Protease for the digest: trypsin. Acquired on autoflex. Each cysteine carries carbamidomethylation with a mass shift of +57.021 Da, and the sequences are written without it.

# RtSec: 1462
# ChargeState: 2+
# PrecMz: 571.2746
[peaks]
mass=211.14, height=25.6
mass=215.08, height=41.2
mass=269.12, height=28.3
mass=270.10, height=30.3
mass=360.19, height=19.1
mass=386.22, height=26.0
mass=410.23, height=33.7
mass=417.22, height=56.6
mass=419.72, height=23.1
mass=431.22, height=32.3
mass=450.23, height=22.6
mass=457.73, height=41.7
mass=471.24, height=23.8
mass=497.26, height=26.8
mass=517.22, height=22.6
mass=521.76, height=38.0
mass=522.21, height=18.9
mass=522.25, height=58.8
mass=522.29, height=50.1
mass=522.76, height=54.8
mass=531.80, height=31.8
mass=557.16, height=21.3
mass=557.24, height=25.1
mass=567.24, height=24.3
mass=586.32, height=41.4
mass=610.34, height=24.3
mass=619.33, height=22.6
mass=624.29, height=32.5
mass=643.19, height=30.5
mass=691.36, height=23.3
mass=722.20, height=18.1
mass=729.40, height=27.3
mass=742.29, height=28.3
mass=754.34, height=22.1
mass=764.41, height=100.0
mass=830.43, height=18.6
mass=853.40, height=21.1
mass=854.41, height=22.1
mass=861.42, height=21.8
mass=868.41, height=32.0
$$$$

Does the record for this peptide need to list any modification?
Yes. The peptide carries the following: phosphorylation on S3.

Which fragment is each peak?
y3 +GQR 360.19, y5 +LH 610.34, y7 +PG 764.41, b2 +LP 211.14

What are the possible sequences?
LPS(ph)PGLHGQR
Confidence in the match: confident
Next best: n/a

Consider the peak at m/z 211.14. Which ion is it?
m/z 211.14 corresponds to b2, i.e. the first 2 residues (LP), charge 1+.

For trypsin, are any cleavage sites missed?
No missed sites.

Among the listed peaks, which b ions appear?
b2.

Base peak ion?
That peak, m/z 764.41, is y7: the last 7 residues (PGLHGQR), charge 1+.